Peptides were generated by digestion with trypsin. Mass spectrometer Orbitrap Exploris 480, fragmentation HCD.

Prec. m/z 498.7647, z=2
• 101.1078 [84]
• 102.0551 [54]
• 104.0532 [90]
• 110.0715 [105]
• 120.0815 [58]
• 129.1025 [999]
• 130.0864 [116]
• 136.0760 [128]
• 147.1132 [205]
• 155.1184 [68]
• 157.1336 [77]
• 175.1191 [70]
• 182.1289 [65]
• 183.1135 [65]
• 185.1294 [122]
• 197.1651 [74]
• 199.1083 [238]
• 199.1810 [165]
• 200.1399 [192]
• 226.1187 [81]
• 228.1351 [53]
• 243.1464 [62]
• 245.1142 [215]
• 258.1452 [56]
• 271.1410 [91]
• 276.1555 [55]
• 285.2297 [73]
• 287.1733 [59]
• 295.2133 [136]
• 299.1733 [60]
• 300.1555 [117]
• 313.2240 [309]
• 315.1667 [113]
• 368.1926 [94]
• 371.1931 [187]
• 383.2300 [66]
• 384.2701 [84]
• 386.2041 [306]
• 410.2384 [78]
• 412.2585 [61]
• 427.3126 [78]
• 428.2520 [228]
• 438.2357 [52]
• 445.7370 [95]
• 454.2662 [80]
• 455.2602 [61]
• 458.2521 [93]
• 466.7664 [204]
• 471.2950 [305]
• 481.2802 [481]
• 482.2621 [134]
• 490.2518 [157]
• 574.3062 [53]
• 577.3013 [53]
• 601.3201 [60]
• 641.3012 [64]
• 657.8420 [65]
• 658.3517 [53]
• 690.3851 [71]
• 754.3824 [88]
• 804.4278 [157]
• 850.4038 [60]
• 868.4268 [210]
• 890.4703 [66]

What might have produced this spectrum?
KNLM(ox)AFEK [high]

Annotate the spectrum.
147.1132 y1+ | 276.1555 y2+ | 641.3012 y5+ | 754.3824 y6+ | 868.4268 y7+ | 243.1464 b2+ | 574.3062 b5+ | 850.4038 b7+ | 129.1025 y1-H2O+ | 130.0864 y1-NH3+ | 258.1452 y2-H2O+ | 577.3013 y5-CH4SO+ | 690.3851 y6-CH4SO+ | 804.4278 y7-CH4SO+ | 226.1187 b2-NH3+ | 101.1078 a1+ | 466.7664 prec-CH4SO++ | 490.2518 prec-NH3++ | 102.0551 imm. E | 104.0532 imm. M | 120.0815 imm. F

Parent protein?
2-oxoglutarate oxidoreductase gamma subunit (korG, Q6LXN4, Methanococcus maripaludis), residues 165 to 172.

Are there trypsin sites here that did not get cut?
1, on the C-terminal side of K1.